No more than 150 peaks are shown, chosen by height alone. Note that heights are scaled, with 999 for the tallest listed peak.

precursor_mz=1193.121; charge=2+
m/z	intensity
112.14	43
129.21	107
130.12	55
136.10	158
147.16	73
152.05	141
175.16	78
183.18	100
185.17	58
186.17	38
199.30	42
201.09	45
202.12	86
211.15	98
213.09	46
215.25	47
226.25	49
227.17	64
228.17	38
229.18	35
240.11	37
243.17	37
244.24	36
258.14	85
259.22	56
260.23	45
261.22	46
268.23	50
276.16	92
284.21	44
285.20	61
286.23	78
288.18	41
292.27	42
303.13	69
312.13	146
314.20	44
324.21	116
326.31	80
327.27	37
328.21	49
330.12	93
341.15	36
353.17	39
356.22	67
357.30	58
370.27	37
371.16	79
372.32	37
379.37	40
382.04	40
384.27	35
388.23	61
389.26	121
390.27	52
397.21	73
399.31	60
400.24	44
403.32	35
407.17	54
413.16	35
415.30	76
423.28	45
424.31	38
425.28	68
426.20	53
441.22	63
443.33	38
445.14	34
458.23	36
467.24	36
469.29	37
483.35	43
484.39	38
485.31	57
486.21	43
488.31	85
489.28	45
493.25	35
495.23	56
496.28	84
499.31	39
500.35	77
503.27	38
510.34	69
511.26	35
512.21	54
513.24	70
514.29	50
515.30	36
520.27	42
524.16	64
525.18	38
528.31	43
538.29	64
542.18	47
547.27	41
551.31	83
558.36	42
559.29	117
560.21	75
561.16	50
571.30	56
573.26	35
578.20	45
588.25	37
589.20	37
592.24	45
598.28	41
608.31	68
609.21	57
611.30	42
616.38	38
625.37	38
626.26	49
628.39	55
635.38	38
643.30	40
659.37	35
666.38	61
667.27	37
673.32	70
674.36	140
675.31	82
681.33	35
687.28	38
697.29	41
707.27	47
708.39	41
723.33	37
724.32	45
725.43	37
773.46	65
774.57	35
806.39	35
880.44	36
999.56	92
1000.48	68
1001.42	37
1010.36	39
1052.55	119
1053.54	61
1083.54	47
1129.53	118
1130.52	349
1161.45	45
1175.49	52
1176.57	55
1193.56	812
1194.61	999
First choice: SNTPILVDGKDVM(ox)PEVN(deam)AVLEK - 0.90
Chemical formula: C103H173N25O37S | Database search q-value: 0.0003 | Organism: Escherichia coli
Marked peaks:
y_6+ 674.36
y_3+ 389.26
y_10-NH3+ 1129.53
y_5+ 559.29
y_1-H2O+ 129.21
y_9+ 999.56
y_2+ 276.16
b_2+ 202.12
y_4+ 488.31
y_2-H2O+ 258.14
b_5-NH3+ 496.28
y_1+ 147.16
b_5+ 513.24
b_3+ 303.13
y_9+ 13C 1000.48
b_6-H2O+ 608.31
y_7+ 773.46
b_3-H2O+ 285.20
a_5+ 485.31
b_5-H2O+ 495.23
b_6+ 626.26
b_4+ 400.24
b_7+ 725.43
y_7+ 13C 774.57

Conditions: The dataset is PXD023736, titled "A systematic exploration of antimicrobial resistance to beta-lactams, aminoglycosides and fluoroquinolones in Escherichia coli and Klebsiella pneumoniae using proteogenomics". Sample species: Escherichia coli. Sample conditions: material: cell pellet; medium: Mueller-Hinton II broth; time: overnight culture. Protease: trypsin. Instrument: Orbitrap Fusion Lumos; fragmentation: HCD. Fragments were measured at unit resolution, so match them within 0.5 m/z.